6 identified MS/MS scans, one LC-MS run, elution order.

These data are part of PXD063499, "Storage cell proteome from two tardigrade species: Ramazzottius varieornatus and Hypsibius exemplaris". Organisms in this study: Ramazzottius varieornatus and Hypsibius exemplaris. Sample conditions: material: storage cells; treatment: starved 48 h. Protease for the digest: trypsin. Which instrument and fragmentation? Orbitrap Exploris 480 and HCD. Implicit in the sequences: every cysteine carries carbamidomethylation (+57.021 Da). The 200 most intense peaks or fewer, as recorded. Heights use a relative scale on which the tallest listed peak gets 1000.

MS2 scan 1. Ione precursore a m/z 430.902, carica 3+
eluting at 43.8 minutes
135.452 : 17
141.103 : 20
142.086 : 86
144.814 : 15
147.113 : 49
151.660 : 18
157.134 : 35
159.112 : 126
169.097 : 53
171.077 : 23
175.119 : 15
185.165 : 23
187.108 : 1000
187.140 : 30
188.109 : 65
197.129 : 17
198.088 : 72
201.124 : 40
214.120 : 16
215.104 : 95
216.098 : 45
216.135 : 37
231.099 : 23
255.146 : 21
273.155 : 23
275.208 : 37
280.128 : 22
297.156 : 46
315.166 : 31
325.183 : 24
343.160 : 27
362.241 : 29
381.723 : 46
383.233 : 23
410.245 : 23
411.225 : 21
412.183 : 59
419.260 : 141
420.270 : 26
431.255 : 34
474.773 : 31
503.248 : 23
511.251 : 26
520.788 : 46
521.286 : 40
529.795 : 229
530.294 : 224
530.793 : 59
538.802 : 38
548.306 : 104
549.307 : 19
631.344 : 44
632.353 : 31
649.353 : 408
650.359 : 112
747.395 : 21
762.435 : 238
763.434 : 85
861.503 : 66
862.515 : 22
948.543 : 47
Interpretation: DVQSVITEGSKK (prob. 99%)
Theoretical neutral mass: 1289.6827 Da | Backbone bonds with an ion: 10 of 11 | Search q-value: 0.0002 | Source protein: Large ribosomal subunit protein P2 (RvY_15730-1, A0A1D1VVY6) | Order taken from the database: D1-V2
What each peak is:
- y1+, 147.113
- a2+, 187.108
- a2+ M+1, 188.109
- QS-H2O internal, 198.088
- b2+, 215.104
- QS internal, 216.098
- SK internal, 216.135
- TE internal, 231.099
- GSK-H2O internal, 255.146
- GSK internal, 273.155
- y2+, 275.208
- a3+, 315.166
- y6++, 325.183
- b3+, 343.160
- y3+, 362.241
- y7++, 381.723
- b4-H2O+, 412.183
- y4+, 419.260
- y9++, 474.773
- b5-H2O+, 511.251
- y10-H2O++, 529.795
- y10-H2O++ M+1, 530.294
- y10-H2O++ M+2, 530.793
- y10++, 538.802
- y5+, 548.306
- y5+ M+1, 549.307
- y6-H2O+, 631.344
- y6-H2O+ M+1, 632.353
- y6+, 649.353
- y6+ M+1, 650.359
- y7+, 762.435
- y7+ M+1, 763.434
- y8+, 861.503
- y9+, 948.543

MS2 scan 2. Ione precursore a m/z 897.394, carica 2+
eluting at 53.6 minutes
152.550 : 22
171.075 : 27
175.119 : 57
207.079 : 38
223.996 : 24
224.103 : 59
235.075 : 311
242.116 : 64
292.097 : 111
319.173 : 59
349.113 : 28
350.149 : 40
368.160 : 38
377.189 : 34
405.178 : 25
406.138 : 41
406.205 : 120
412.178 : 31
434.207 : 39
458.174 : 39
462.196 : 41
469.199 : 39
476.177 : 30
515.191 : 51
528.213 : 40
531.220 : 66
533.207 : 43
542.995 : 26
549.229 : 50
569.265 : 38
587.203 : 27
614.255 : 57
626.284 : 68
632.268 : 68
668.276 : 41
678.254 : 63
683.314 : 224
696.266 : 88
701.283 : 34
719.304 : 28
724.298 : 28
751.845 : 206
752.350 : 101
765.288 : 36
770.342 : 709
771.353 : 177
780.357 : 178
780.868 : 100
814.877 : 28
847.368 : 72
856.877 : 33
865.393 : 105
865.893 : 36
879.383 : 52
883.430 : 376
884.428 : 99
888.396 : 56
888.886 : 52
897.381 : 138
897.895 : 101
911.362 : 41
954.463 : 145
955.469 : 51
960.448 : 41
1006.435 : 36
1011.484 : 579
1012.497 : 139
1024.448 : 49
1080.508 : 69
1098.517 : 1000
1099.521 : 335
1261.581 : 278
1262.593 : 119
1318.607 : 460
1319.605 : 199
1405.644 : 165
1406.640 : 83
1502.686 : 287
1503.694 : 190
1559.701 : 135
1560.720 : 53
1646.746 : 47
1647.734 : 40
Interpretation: M[Oxidation]SGPSGYSGAISGGYSGSR (prob. 99%)
Theoretical neutral mass: 1792.7686 Da | Backbone bonds with an ion: 17 of 18 | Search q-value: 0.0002 | Source protein: Uncharacterized protein (RvY_12594-1, A0A1D1VK14) | Order taken from the database: G17-S18
What each peak is:
- b2-CH4SO+, 171.075
- y1+, 175.119
- a2+, 207.079
- SGP-H2O internal, 224.103
- b2+, 235.075
- SGP internal, 242.116
- b3+, 292.097
- y3+, 319.173
- PSGY internal, 405.178
- y4+, 406.205
- b5-H2O+, 458.174
- b5+, 476.177
- b6-H2O+, 515.191
- b6+, 533.207
- PSGYSG internal, 549.229
- y5+, 569.265
- y6+, 626.284
- b7-CH4SO+, 632.268
- a7+, 668.276
- b7-H2O+, 678.254
- y7+, 683.314
- b7+, 696.266
- b8-CH4SO+, 719.304
- y16++, 751.845
- y16++ M+1, 752.350
- b8-H2O+, 765.288
- y8+, 770.342
- y17++, 780.357
- y18-H2O++, 814.877
- p-CH4SO++, 865.393
- p-CH4SO++ M+1, 865.893
- y9+, 883.430
- y9+ M+1, 884.428
- p-H2O++, 888.396
- p-NH3++, 888.886
- b10+, 911.362
- y10+, 954.463
- y10+ M+1, 955.469
- b11-CH4SO+, 960.448
- b11-H2O+, 1006.435
- y11+, 1011.484
- b11+, 1024.448
- y12-H2O+, 1080.508
- y12+, 1098.517
- y12+ M+1, 1099.521
- y13+, 1261.581
- y13+ M+1, 1262.593
- y14+, 1318.607
- y14+ M+1, 1319.605
- y15+, 1405.644
- y15+ M+1, 1406.640
- y16+, 1502.686
- y16+ M+1, 1503.694
- y17+, 1559.701
- y18+, 1646.746

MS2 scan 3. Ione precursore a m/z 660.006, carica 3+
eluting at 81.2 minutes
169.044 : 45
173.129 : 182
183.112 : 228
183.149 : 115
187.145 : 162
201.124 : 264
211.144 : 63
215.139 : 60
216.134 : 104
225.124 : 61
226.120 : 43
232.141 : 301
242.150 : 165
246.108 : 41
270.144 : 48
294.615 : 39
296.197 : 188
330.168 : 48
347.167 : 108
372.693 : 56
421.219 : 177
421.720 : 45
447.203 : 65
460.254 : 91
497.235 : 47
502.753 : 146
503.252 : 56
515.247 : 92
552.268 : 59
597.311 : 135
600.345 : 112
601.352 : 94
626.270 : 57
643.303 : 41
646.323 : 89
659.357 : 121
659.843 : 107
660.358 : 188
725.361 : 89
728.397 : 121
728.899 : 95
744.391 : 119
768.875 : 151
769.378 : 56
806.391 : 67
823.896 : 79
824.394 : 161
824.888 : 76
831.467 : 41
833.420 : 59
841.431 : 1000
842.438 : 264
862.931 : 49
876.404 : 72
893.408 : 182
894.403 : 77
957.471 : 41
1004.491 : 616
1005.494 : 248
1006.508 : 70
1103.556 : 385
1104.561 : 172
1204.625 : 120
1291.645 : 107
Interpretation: VTLQSGTSTVYPFHLDGR (prob. 99%)
Theoretical neutral mass: 1976.9956 Da | Backbone bonds with an ion: 13 of 17 | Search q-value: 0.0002 | Source protein: Glycosyl hydrolase family 38 C-terminal domain-containing protein (RvY_05846-1, A0A1D1V330) | Order taken from the database: V1-T2, L3-Q4, G6-T7, G17-R18
What each peak is:
- a2+, 173.129
- b2-H2O+, 183.112
- TL-CO internal, 187.145
- b2+, 201.124
- TL internal, 215.139
- y2+, 232.141
- LQ internal, 242.150
- SGT internal, 246.108
- b3-H2O+, 296.197
- y3+, 347.167
- y6++, 372.693
- y7++, 421.219
- y7++ M+1, 421.720
- y4+, 460.254
- y8++, 502.753
- y8++ M+1, 503.252
- y5+, 597.311
- y11++, 646.323
- y13++, 725.361
- y14++, 768.875
- y14++ M+1, 769.378
- y15-H2O++, 823.896
- y7+, 841.431
- y7+ M+1, 842.438
- y8+, 1004.491
- y8+ M+1, 1005.494
- y9+, 1103.556
- y9+ M+1, 1104.561
- y10+, 1204.625
- y11+, 1291.645

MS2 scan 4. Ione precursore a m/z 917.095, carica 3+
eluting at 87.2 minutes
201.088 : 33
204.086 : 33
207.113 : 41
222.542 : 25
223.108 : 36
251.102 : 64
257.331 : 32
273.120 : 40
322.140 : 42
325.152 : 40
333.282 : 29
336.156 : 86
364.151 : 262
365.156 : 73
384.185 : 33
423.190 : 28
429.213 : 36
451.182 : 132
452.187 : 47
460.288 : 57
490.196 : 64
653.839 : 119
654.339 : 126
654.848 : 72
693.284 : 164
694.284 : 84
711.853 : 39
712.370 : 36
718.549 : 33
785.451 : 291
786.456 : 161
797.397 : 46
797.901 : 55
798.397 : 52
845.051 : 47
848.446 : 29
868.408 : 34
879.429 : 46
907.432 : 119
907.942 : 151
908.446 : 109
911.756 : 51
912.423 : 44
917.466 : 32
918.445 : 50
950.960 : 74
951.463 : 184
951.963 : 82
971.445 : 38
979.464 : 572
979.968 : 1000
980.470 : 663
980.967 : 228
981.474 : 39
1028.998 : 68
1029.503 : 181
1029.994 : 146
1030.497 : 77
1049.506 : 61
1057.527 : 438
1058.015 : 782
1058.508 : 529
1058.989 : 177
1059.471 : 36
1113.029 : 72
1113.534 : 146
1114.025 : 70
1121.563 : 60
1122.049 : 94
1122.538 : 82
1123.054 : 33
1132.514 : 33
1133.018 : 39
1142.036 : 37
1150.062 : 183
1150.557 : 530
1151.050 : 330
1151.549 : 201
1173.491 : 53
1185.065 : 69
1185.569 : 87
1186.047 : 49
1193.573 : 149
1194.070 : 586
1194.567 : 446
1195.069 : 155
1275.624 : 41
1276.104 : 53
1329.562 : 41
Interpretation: [Acetyl]-SAYSGQGVGSGYATDYSRDPVESVVR (prob. 90%)
Theoretical neutral mass: 2748.2627 Da | Backbone bonds with an ion: 12 of 25 | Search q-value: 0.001 | Source protein: Uncharacterized protein (RvY_02765-1, A0A1D1UKU4) | Order taken from the database: S1-A2, G5-Q6, G11-Y12, A13-D15, Y16-D19, P20-E22, S23-R26
What each peak is:
- b2+, 201.088
- SGQ internal, 273.120
- AYS internal, 322.140
- a3+, 336.156
- b3+, 364.151
- b3+ M+1, 365.156
- a4+, 423.190
- b4+, 451.182
- b4+ M+1, 452.187
- y4+, 460.288
- b5-H2O+, 490.196
- y11++, 653.839
- y11++ M+1, 654.339
- b7+, 693.284
- b7+ M+1, 694.284
- y7+, 785.451
- y7+ M+1, 786.456
- y14++, 797.397
- y14++ M+1, 797.901
- y14++ M+2, 798.397
- y16++, 907.432
- y17++, 950.960
- y18++, 979.464
- y18++ M+1, 979.968
- y18++ M+2, 980.470
- y18++ M+3, 980.967
- y19++, 1028.998
- y20++, 1057.527
- y21-NH3++, 1113.029
- y21-NH3++ M+1, 1113.534
- y22++, 1150.062
- y23-NH3++, 1185.065
- y23-NH3++ M+1, 1185.569
- y23++, 1193.573

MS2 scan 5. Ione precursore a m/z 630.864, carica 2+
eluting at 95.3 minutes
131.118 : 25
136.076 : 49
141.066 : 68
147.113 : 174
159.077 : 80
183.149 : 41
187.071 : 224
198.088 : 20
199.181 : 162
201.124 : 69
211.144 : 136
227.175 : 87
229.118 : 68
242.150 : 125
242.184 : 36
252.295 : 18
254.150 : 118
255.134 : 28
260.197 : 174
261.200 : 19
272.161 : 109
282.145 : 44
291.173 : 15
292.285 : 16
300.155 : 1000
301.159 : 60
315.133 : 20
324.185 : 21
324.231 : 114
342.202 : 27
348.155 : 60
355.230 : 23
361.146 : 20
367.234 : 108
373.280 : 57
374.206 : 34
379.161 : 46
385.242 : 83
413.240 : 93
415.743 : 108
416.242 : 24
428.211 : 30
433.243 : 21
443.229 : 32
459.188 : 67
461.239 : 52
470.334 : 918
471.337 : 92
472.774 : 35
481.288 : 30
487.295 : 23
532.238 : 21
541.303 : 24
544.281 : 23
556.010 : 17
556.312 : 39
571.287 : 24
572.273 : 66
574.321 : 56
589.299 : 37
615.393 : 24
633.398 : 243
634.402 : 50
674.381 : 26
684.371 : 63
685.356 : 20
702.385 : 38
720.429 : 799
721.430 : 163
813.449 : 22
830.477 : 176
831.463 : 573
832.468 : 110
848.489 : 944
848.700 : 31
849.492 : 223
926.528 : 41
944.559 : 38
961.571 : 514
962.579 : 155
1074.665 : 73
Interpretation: ADLLQSYPLLK (prob. 99%)
Theoretical neutral mass: 1259.7125 Da | Backbone bonds with an ion: 9 of 10 | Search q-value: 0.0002 | Source protein: glutathione transferase (RvY_17338-1, A0A1D1W1T5) | Order taken from the database: A1-D2
What each peak is:
- Y immonium, 136.076
- y1+, 147.113
- a2+, 159.077
- PL-CO internal, 183.149
- b2+, 187.071
- LL-CO internal, 199.181
- DL-CO internal, 201.124
- PL internal, 211.144
- LL internal, 227.175
- DL internal, 229.118
- LQ internal, 242.150
- y2+, 260.197
- y2+ M+1, 261.200
- a3+, 272.161
- b3-H2O+, 282.145
- b3+, 300.155
- b3+ M+1, 301.159
- PLL internal, 324.231
- DLL internal, 342.202
- SYP internal, 348.155
- y3+, 373.280
- YPL internal, 374.206
- QSY internal, 379.161
- a4+, 385.242
- b4+, 413.240
- y7-H2O++, 415.743
- y7-H2O++ M+1, 416.242
- SYPL internal, 461.239
- y4+, 470.334
- y4+ M+1, 471.337
- y8-NH3++, 472.774
- y8++, 481.288
- YPLL internal, 487.295
- b5+, 541.303
- y5+, 633.398
- y5+ M+1, 634.402
- y6+, 720.429
- y6+ M+1, 721.430
- y7-H2O+, 830.477
- y7-NH3+, 831.463
- y7-NH3+ M+1, 832.468
- y7+, 848.489
- y7+ M+1, 849.492
- y8+, 961.571
- y8+ M+1, 962.579
- y9+, 1074.665

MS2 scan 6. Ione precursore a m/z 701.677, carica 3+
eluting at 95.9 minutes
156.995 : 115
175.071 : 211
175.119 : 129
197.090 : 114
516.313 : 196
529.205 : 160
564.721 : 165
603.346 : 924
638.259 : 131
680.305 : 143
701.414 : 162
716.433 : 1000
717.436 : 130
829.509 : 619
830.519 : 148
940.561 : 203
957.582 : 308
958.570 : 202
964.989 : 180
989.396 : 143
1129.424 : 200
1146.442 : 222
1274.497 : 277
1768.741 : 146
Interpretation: SSDADFHNNSAQLLSDIIR (prob. 90%)
Theoretical neutral mass: 2102.0029 Da | Backbone bonds with an ion: 7 of 18 | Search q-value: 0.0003 | Source protein: Uncharacterized protein (RvY_17190-1, A0A1D1W1A2) | Order taken from the database: D3-A11, D16-I18
What each peak is:
- b2+, 175.071
- y1+, 175.119
- y4+, 516.313
- b10-H2O++, 529.205
- b11-H2O++, 564.721
- y5+, 603.346
- y6+, 716.433
- y6+ M+1, 717.436
- y7+, 829.509
- y7+ M+1, 830.519
- y8-NH3+, 940.561
- y8+, 957.582
- y17++, 964.989
- b11-NH3+, 1129.424
- b11+, 1146.442
- b12+, 1274.497